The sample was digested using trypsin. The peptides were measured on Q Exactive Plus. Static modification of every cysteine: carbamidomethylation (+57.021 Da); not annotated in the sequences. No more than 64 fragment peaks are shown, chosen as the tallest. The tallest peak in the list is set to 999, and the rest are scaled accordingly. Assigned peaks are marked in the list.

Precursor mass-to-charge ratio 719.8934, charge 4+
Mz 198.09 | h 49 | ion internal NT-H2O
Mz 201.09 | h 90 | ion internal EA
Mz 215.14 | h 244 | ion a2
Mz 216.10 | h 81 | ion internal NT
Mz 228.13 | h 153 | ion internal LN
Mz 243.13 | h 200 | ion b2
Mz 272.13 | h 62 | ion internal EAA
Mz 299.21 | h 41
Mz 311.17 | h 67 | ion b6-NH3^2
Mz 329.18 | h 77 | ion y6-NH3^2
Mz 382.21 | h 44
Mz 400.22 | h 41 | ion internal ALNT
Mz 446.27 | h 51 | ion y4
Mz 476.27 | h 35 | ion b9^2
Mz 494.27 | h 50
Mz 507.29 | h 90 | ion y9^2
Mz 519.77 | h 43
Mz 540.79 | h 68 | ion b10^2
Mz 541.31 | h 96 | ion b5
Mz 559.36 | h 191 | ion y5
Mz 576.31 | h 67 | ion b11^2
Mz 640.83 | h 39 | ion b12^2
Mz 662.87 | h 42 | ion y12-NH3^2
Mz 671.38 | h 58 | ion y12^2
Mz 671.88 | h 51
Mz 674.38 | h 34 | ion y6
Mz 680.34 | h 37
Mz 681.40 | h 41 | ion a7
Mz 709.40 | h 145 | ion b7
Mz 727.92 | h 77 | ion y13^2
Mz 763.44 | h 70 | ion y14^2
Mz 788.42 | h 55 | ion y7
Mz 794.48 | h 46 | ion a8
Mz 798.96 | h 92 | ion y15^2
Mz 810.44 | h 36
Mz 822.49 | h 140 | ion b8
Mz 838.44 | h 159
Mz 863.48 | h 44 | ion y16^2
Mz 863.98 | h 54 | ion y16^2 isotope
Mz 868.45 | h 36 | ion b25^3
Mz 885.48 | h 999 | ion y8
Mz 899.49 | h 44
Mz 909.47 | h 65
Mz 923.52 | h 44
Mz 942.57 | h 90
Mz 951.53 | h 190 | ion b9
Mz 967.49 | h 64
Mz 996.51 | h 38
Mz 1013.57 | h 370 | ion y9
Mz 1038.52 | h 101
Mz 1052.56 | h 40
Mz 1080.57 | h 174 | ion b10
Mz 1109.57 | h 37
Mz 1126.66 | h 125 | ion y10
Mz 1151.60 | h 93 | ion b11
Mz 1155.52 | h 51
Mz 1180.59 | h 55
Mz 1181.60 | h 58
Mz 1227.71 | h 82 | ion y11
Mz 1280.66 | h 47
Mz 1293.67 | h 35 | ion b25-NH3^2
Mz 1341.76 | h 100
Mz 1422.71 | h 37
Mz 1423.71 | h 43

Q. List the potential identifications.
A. LEAARPALEEAEAALNTIKPNDIATVR
Confidence: 0.99

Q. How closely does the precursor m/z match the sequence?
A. Calculation gives m/z 719.8924, hence an error of +1.4 ppm.

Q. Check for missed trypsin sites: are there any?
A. Missed cleavages: none.

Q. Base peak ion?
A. The peak at m/z 885.48 comes from y8, that is, the last 8 residues (PNDIATVR), charge 1+.

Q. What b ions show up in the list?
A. b2, b5, b7, b8, b9, b10, b11, b12 and b25.